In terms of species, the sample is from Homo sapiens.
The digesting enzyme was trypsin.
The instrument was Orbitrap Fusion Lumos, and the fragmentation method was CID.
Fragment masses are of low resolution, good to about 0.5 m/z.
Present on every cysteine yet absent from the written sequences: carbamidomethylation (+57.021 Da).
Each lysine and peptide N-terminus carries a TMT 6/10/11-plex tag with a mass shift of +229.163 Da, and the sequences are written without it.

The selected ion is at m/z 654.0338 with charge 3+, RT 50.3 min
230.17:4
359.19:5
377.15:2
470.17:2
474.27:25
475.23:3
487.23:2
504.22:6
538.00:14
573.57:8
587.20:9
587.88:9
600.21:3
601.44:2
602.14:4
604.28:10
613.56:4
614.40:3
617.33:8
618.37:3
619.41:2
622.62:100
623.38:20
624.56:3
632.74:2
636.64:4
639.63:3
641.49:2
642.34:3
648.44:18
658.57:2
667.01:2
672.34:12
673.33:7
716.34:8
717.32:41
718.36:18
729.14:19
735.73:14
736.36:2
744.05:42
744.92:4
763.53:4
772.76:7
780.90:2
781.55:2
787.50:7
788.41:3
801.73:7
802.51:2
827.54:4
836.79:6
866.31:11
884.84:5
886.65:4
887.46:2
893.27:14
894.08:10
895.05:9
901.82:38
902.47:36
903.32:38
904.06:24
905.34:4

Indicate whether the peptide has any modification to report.
No modification to report.

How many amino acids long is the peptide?
The peptide is 13 residues long.

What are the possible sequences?
EDQDKVAVLSQNR (confidence 0.99)

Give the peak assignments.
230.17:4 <none>
359.19:5 <none>
377.15:2 <none>
470.17:2 <none>
474.27:25 <b2+>
475.23:3 <b2+ M+1>
487.23:2 <y4-NH3+>
504.22:6 <y4+>
538.00:14 <b5++>
573.57:8 <none>
587.20:9 <b6++>
587.88:9 <none>
600.21:3 <none>
601.44:2 <none>
602.14:4 <b3+>
604.28:10 <none>
613.56:4 <none>
614.40:3 <none>
617.33:8 <y5+>
618.37:3 <y5+ M+1>
619.41:2 <none>
622.62:100 <y9++>
623.38:20 <none>
624.56:3 <none>
632.74:2 <none>
636.64:4 <none>
639.63:3 <none>
641.49:2 <none>
642.34:3 <none>
648.44:18 <precursor-H2O+++>
658.57:2 <none>
667.01:2 <none>
672.34:12 <b8++>
673.33:7 <none>
716.34:8 <y6+>
717.32:41 <b4+>
718.36:18 <b4+ M+1>
729.14:19 <b9++>
735.73:14 <none>
736.36:2 <none>
744.05:42 <y11++>
744.92:4 <none>
763.53:4 <none>
772.76:7 <none>
780.90:2 <none>
781.55:2 <none>
787.50:7 <y7+>
788.41:3 <y7+ M+1>
801.73:7 <none>
802.51:2 <none>
827.54:4 <none>
836.79:6 <none>
866.31:11 <none>
884.84:5 <none>
886.65:4 <y8+>
887.46:2 <y8+ M+1>
893.27:14 <b12++>
894.08:10 <none>
895.05:9 <none>
901.82:38 <none>
902.47:36 <none>
903.32:38 <none>
904.06:24 <none>
905.34:4 <none>

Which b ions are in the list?
b2, b3, b4, b5, b6, b8, b9 and b12.